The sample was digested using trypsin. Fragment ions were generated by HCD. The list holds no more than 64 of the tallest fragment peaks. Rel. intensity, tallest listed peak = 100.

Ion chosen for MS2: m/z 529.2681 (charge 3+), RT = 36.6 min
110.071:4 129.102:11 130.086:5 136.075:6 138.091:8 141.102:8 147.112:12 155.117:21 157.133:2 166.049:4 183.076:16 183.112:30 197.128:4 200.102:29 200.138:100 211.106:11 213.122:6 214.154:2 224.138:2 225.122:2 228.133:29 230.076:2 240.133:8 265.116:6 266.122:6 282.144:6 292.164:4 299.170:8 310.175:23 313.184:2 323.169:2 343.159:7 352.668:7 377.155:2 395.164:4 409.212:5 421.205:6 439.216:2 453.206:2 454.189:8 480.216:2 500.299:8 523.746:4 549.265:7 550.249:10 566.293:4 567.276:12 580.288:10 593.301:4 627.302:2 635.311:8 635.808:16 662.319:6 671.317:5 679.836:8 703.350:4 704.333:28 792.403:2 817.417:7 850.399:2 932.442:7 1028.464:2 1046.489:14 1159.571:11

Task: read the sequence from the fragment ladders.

For precursor m/z 529.2681 and charge 3+: neutral mass 1584.782 Da.

y ladder, starting at 19.018 for water plus a proton, read from the C-terminus:
y1 147.112: +128.094 = K
y2 310.175: +163.063 = Y
y3 439.216: +129.041 = a mass that would fit E
y4 567.276: +128.060 = Q
y5 704.333: +137.057 = H
y6 817.417: +113.084 = L/I
y7 932.442: +115.025 = D
y8 1046.489: +114.047 = N
y9 1159.571: +113.082 = L/I
Taking the last y ion from MH+ leaves 426.22 = a gap, not read here

Starting from a proton (1.007), the b series reads from the N-terminus:
b2 228.133: +227.126 = a gap (could be A + R, or L/I + N, or Q + V, in either order)
b3 299.170: +71.037 = A

Joining the ladders at b 299.170 and y 1159.571: 128.06 = Q

The steps fix {227.126}AQLNDLHQ{129.041}YK, where a mass stands for residues that they leave open. Each L may be isoleucine.

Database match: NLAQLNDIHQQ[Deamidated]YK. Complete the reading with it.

NL accounts for the 227.126 gap (calc. 227.127).
Q[Deamidated] accounts for the 129.041 gap (calc. 129.043).
The whole peptide comes to 1584.790 Da, against 1584.782 measured.

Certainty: 0.95
Labelled peaks:
y1 147.112
y2 310.175
y3 439.216
y4 567.276
y5 704.333
y5++ 352.668
y6 817.417
y6++ 409.212
y7 932.442
y8 1046.489
y8++ 523.746
y9 1159.571
y9++ 580.288
y11++ 679.836
b2 228.133
b3 299.170
y1-H2O 129.102
y1-NH3 130.086
y2-H2O 292.164
y3-H2O 421.205
y4-H2O 549.265
y4-NH3 550.249
y10-H2O++ 635.311
y10-NH3++ 635.808
y11-NH3++ 671.317
b2-NH3 211.106
b3-NH3 282.144
a2 200.138
internal AQ 200.102
internal ND 230.076
internal HQ 266.122
internal LAQ 313.184
internal LND 343.159
internal HQQ[Deamidated] 395.164
internal NDIH 480.216
immonium H 110.071
immonium Y 136.075